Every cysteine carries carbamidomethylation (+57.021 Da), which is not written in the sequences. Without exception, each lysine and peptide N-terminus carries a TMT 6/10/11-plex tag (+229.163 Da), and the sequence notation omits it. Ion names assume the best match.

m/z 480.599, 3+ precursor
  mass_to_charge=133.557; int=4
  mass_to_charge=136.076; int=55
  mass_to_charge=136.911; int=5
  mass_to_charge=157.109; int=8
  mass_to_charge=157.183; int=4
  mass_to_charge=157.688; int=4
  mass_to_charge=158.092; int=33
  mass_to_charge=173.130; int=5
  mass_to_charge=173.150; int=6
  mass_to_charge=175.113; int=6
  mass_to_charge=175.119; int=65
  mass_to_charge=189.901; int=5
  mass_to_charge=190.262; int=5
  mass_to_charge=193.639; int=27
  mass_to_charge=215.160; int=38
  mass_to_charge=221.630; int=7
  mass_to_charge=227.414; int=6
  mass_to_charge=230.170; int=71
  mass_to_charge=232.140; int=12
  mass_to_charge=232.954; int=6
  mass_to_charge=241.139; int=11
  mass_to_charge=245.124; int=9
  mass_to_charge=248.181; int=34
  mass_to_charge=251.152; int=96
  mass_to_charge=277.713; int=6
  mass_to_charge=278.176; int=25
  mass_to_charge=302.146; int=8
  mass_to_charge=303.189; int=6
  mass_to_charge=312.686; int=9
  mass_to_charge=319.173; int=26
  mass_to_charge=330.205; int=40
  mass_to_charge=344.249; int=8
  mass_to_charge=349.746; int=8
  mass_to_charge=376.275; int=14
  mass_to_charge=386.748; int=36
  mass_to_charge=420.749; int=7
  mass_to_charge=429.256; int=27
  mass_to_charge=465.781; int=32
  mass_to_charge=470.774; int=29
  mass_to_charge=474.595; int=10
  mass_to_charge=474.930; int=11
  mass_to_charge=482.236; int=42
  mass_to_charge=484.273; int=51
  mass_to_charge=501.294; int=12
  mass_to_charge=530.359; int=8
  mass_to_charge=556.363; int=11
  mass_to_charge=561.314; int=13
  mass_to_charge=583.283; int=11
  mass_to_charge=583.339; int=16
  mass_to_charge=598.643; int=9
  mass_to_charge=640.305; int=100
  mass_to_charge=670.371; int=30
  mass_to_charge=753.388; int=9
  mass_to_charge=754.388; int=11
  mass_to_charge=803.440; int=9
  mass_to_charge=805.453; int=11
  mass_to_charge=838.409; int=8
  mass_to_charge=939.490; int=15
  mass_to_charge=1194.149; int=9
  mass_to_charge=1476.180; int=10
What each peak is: 136.076 -> immonium Y, 157.109 -> y1-H2O, 158.092 -> y1-NH3, 175.119 -> y1, 193.639 -> b1++, 230.170 -> intact tag, 245.124 -> y2-NH3, 251.152 -> b2++, 302.146 -> y3-NH3, 319.173 -> y3, 429.256 -> b6++, 470.774 -> b7-H2O++, 474.595 -> prec-H2O+++, 474.930 -> prec-H2O+++ 13C, 482.236 -> y4, 484.273 -> b2-NH3, 501.294 -> b2, 561.314 -> b8++, 583.283 -> y5, 583.339 -> b3-NH3, 640.305 -> y6, 670.371 -> b4-NH3, 753.388 -> y7, 939.490 -> y9
Peptide call: RDVSLGTYGSR (confidence 0.99)
Modified residues: only the fixed ones
Molecular formula: C58[13C]4H103N18[15N]O20
Intensity explained: 64%
Backbone bonds with an ion: 8 of 10
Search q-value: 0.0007
Source protein: 182 kDa tankyrase-1-binding protein (TNKS1BP1, Q9C0C2)
Location: 933-943
Precursor neutral mass: 1438.775 Da

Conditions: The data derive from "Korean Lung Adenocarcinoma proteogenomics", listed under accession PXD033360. The sample was obtained from Homo sapiens. Sample conditions: material: lung tissue; clinical group: never-smoker lung adenocarcinoma without EGFR or ALK alteration; extract: tryptic peptides, high-pH reversed-phase fraction, global proteome; fraction: 12. Protease: trypsin. Instrument: Q Exactive; fragmentation: HCD.